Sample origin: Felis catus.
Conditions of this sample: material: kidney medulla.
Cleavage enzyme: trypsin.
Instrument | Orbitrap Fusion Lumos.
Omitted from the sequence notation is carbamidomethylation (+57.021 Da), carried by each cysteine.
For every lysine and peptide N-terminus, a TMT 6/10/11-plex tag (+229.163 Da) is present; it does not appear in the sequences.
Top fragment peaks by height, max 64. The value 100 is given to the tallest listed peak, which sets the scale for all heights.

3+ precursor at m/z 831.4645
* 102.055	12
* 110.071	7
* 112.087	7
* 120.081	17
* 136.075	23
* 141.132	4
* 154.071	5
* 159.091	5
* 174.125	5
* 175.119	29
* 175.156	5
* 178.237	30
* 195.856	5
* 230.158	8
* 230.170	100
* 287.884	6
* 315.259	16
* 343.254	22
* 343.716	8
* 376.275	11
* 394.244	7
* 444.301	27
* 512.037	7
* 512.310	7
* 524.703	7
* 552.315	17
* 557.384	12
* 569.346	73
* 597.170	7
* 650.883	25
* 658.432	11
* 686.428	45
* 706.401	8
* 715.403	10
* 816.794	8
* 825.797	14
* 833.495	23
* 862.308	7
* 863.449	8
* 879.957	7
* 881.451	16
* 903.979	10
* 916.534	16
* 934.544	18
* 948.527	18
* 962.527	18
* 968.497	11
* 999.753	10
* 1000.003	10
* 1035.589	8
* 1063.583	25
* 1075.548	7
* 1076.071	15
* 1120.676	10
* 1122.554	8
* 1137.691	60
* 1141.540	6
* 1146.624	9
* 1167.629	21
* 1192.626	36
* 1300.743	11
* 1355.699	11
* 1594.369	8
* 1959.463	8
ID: LTIEFTEEYPNKPPTVR
Certainty: 0.99
Close rivals: none in contention
Monoisotopic mass: 2491.3728 Da
Error: -0.5 ppm
Intensity explained: 63%
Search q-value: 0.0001
Protein's organism: Felis catus
Residues whose order the peaks leave open: P10-K12, P13-V16
Fragment ions:
  175.119 y1
  1137.691 y8
  1300.743 y9
  650.883 y9++
  715.403 y10++
  903.979 y13++
  968.497 y14++
  343.254 b1
  444.301 b2
  557.384 b3
  686.428 b4
  833.495 b5
  934.544 b6
  1063.583 b7
  1192.626 b8
  1355.699 b9
  962.527 b12++
  552.315 y5-NH3
  512.310 y7-NH3++
  1120.676 y8-NH3
  706.401 y10-H2O++
  916.534 b6-H2O
  315.259 a1
  658.432 a4
  1035.589 a7
  102.055 imm E
  112.087 imm R-NH3
  120.081 imm F
  136.075 imm Y
  230.170 cleaved tag